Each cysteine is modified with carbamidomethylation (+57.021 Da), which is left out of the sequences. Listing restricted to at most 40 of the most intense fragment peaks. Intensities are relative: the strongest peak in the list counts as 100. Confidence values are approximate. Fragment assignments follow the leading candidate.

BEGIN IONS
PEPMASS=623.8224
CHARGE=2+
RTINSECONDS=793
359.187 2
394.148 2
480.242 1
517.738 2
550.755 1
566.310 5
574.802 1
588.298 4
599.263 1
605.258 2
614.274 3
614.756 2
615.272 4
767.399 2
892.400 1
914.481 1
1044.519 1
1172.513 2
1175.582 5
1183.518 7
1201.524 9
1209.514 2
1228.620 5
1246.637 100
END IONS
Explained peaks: y4 (480.242), y10^2+ (566.310), b7 (767.399), b8 +F (914.481), p (1246.637)
Peptide: DGERPLVFEGK
Probability correct: 90%
Competing matches: none found
Mods: none; Formula: C55H87N15O18; Precursor error: -4.1 ppm; Cleavages seen: 3 of 10; Observed mass: 1245.630 Da; Stretches of unproven order: G2-V7, E9-K11

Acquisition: The origin of the sample is Akkermansia muciniphila ATCC BAA-835. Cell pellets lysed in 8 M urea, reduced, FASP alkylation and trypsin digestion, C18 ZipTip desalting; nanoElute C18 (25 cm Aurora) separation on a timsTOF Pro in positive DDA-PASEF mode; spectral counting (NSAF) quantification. Sample details: strain: ATCC BAA-835; treatment: monoculture; medium: BHI base medium; material: cell pellet; time: 24 h. Digestion was done with trypsin. These spectra were measured on timsTOF Pro.